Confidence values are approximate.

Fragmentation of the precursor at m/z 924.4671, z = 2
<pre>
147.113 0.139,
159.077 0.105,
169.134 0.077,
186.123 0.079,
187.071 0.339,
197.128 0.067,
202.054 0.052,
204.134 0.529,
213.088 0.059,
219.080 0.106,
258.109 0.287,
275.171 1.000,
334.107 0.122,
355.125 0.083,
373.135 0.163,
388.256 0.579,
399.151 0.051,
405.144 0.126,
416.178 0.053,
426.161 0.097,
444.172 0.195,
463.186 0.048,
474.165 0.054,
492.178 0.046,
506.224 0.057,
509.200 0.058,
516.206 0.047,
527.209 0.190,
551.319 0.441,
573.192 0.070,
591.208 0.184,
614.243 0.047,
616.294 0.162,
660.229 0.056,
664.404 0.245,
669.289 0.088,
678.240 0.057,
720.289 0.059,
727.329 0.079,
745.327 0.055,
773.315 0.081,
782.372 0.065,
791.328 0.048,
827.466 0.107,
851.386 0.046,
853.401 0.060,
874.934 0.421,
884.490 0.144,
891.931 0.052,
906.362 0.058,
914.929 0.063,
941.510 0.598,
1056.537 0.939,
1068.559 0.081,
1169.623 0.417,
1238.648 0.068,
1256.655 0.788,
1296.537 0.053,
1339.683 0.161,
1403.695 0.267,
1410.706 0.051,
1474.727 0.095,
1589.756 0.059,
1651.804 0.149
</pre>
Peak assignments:
147.113: y1
616.294: y5
1068.559: y9
1651.804: y14
874.934: y15^2
197.128: b2
727.329: y6-18
169.134: a2
Putative peptide: VPPDIEEPLLEPENEK, fairly high
Calculated mass: 1846.9200 Da | Intensity explained: 10% | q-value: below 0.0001 | Protein match: Scaffold attachment factor B2 (SAFB2, A0AAA9S1Z4) | Residues the ladder does not order: P3-E7, P8-E11, P12-E15
Further peaks fit a co-eluting peptide: GEADAM[Oxidation]SLDGGYLYIAGK [z=2] - b2 187.071, y2 204.134, b3 258.109, y3 275.171, b4 373.135, y4 388.256, b5 444.172, y5 551.319, b6 591.208, y6 664.404, b7 678.240, b8 791.328, y7 827.466, y8 884.490, y9 941.510, y10 1056.537, y11 1169.623, y12 1256.655, b13 1296.537, y13 1403.695, y14 1474.727, y15 1589.756

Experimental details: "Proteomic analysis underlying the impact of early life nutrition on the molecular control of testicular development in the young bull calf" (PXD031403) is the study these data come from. The material is from Bos taurus. Sample details: material: testes parenchyma. Enzyme used for proteolysis: trypsin. Instrument used: Q Exactive. Fragmentation used: HCD.